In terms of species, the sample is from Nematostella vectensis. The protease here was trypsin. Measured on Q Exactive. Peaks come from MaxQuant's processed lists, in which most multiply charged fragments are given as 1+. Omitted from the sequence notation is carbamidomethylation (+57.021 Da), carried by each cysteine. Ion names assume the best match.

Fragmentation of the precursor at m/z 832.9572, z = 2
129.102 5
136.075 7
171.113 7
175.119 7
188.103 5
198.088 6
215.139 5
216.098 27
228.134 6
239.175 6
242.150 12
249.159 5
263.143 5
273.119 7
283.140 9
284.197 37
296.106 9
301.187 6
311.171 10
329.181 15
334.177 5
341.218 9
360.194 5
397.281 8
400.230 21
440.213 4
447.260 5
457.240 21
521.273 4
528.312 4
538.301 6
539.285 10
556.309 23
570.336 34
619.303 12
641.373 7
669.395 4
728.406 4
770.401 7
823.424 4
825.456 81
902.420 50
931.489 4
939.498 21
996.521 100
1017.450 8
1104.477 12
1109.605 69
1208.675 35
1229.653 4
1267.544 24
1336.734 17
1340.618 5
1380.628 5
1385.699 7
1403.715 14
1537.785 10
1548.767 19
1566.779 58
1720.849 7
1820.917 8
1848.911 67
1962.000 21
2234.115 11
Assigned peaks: 171.113: internal IG, 175.119: y1, 188.103: a2, 198.088: b2-H2O, 215.139: internal TL, 216.098: b2, 228.134: internal QV, 242.150: internal LQ, 301.187: a3, 311.171: b3-H2O, 329.181: b3, 341.218: internal LQV, 440.213: b4-NH3, 457.240: b4, 528.312: a5, 538.301: b5-H2O, 539.285: b5-NH3, 556.309: b5, 570.336: y5, 641.373: y6, 669.395: b6, 728.406: y7, 823.424: b8-NH3, 825.456: y8, 939.498: y9, 996.521: y10, 1109.605: y11, 1208.675: y12, 1336.734: y13
Call: NTLQVIGNPSAPLGQR (very strong)
Modifications: none
Elemental formula: C71H121N23O23
Monoisotopic mass: 1663.9006 Da
Explained intensity: 53%
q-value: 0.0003
Precursor neutral mass: 1663.900 Da
Order not fixed by the main ion series: N1-T2, P12-Q15